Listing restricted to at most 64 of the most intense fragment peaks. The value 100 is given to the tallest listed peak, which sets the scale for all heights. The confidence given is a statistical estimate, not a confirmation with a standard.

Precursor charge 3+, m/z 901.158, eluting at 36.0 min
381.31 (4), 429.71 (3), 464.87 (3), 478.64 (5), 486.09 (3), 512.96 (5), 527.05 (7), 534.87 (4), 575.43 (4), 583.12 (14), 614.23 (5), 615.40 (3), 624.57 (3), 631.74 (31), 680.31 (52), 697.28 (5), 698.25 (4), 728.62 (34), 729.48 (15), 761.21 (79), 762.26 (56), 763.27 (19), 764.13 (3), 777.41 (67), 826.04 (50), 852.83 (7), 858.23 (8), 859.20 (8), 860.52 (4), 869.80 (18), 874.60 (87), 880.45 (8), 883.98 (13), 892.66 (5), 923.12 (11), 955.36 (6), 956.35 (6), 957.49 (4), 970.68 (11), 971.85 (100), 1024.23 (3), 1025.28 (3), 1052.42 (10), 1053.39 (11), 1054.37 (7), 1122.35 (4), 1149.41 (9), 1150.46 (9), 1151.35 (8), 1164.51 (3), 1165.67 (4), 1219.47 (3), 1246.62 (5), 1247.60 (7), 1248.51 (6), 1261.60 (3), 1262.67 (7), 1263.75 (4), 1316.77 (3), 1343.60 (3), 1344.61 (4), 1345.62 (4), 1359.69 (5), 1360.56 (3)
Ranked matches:
* (tmt)-QQQM(ox)PPPPPPPPPPPPAGGTGGK(tmt) (99%)
Modified residues: a TMT 6/10/11-plex tag on the N-terminus, oxidation on M4 and a TMT 6/10/11-plex tag on K23 | Chemical formula: C117[13C]8H195N29[15N]2O33S | Intensity explained: 38% | Bond coverage: 11 of 22 | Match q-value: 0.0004 | Protein match: Insulin receptor substrate 4 (IRS4, O14654)
Marked peaks: {"486.09": "b2+", "583.12": "y11++", "614.23": "b3+", "631.74": "y12++", "680.31": "y13++", "728.62": "y14++", "761.21": "b4+", "777.41": "y15++", "858.23": "b5+", "955.36": "b6+", "970.68": "y19++", "1052.42": "b7+", "1149.41": "b8+", "1164.51": "y11+", "1246.62": "b9+", "1261.60": "y12+", "1343.60": "b10+"}

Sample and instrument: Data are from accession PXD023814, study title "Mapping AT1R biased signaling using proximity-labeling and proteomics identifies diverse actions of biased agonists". The material is from Homo sapiens. Proteolytic enzyme: trypsin. The data were collected using CID fragmentation. Fragment m/z values are accurate only to about 0.5.